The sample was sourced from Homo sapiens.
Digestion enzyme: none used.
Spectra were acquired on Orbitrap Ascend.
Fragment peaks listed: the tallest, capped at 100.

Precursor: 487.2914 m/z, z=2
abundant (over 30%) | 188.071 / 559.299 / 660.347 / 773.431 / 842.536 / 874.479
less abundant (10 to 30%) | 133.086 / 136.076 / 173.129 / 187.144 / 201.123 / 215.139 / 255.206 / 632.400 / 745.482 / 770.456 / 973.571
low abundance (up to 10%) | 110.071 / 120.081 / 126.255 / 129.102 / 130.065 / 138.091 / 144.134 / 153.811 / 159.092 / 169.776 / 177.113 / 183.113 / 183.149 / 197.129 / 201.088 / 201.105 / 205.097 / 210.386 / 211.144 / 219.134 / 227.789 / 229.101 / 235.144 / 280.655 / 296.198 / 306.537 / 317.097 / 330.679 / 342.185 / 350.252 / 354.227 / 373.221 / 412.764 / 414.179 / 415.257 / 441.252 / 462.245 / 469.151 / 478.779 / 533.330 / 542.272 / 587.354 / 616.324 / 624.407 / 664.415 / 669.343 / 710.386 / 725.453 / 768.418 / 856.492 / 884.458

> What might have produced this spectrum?
MPLVKSVTV, 99%

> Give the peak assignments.
- y(2), 219.134
- y(5), 533.330
- y(6), 632.400
- y(7), 745.482
- y(8), 842.536
- b(2), 229.101
- b(3), 342.185
- b(4), 441.252
- b(8), 856.492
- y(2)-18, 201.123
- y(8)-18^2, 412.764
- a(2), 201.105
- parent-17^2, 478.779
- parent, 973.571
- internal-PLVKSV, 624.407